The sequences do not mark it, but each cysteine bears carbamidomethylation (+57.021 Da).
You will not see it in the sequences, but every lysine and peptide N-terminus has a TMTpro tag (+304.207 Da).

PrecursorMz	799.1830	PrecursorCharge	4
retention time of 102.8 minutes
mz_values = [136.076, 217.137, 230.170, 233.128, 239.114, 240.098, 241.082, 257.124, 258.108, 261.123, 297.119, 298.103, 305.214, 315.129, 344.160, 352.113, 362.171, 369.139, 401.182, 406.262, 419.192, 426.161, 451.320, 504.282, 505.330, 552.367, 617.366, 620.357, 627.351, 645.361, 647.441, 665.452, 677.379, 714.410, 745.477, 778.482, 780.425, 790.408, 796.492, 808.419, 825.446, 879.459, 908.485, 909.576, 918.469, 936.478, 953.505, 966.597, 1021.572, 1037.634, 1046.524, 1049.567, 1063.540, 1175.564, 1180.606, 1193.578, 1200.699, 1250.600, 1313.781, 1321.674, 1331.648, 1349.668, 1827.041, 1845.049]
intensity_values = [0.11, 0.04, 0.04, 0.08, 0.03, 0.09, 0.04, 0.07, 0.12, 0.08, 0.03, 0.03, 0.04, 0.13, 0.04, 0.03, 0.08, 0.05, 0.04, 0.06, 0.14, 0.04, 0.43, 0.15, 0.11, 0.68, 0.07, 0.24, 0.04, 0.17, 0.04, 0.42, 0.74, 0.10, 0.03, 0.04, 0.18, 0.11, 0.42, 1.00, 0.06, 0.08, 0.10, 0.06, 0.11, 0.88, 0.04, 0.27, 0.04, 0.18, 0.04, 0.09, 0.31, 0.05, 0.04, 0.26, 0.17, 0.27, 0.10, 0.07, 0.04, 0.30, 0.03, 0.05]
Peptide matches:
  TVDGMQQEGVPYTGILYAGIMLTK, 99%
Elemental formula: C131[13C]14H235N29[15N]4O42S2
Monoisotopic mass: 3192.7060 Da
Precursor mass error: -1.0 ppm
Protein match: Trifunctional purine biosynthetic protein adenosine-3 (Gart, A6JLG8)
Residues: 258-281
Protein's organism: Rattus norvegicus
Neutral mass: 3192.703 Da
What each peak is: 136.076 immonium Y | 233.128 internal PY-CO | 240.098 internal QE-H2O | 257.124 internal QQ | 258.108 internal QE | 261.123 internal PY | 297.119 internal QEG-H2O | 305.214 tag ion | 315.129 internal QEG | 344.160 internal PYT-H2O | 362.171 internal PYT | 406.262 b1 | 419.192 internal PYTG | 451.320 y1 | 505.330 b2 | 552.367 y2 | 620.357 b3 | 645.361 internal PYTGIL | 647.441 y3-H2O | 665.452 y3 | 677.379 b4 | 778.482 y4-H2O | 780.425 a5 | 790.408 b5-H2O | 796.492 y4 | 808.419 b5 | 908.485 a6 | 909.576 y5 | 918.469 b6-H2O | 936.478 b6 | 966.597 y6 | 1037.634 y7 | 1046.524 b7-H2O | 1175.564 b8-H2O | 1193.578 b8 | 1200.699 y8 | 1250.600 b9 | 1313.781 y9 | 1321.674 a10 | 1331.648 b10-H2O | 1349.668 b10 | 1827.041 y14-H2O | 1845.049 y14

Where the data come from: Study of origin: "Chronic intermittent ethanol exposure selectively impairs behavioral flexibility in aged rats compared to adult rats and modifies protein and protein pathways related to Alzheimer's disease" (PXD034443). The sample analysed here came from Rattus norvegicus. The sample: material: hippocampus; time: young adult (8 weeks old at start); tmt mix: ethanol gavage and water gavage rats; fraction: 13. Protease: trypsin. The spectra were recorded on Q Exactive HF.